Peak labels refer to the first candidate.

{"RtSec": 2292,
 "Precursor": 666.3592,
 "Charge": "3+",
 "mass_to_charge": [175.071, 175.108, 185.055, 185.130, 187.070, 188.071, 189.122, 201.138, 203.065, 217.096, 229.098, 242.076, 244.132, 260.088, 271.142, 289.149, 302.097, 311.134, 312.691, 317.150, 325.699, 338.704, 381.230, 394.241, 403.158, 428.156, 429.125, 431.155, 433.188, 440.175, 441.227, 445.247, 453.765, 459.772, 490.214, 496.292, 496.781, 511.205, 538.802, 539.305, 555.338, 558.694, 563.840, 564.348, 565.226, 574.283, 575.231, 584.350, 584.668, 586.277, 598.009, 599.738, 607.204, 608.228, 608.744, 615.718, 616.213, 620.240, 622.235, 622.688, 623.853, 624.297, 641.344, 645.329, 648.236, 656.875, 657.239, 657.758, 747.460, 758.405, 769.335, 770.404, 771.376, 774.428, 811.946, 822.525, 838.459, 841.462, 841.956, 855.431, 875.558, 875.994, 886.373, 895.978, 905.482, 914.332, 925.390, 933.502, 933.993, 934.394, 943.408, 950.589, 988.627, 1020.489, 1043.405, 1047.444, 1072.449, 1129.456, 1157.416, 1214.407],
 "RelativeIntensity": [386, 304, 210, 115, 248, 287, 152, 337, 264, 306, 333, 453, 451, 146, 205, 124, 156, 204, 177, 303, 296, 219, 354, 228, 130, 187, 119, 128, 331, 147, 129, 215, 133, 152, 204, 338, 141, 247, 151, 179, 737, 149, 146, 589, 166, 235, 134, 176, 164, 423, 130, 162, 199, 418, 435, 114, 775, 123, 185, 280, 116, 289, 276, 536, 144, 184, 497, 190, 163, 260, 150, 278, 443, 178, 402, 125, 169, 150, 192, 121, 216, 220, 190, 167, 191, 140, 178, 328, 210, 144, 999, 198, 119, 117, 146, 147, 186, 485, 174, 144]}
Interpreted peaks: 189.122 is y(2) +LG, 950.589 is y(8), 811.946 is y(14)++, 875.994 is y(15)++ +K, 933.502 is y(16)++ +D, 1047.444 is b(9), 895.978 is b(15)-H2O++
Match: MDKDDESLIKYKKTLLG
Confidence: highly likely
Calculated mass: 1996.0551 Da
Mass error: +0.3 ppm
Matched intensity: 7%
Cleavages seen: 5 of 16
From protein: Rho GDP-dissociation inhibitor 2 (ARHGDIB, P52566)
Position in protein: 38-54
Taxon: Homo sapiens
Precursor neutral mass: 1996.056 Da

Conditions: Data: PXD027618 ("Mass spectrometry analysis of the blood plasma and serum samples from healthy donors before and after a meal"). Sample species: Homo sapiens. No protease step here; the peptides were measured undigested. Mass spectrometer: Q Exactive HF.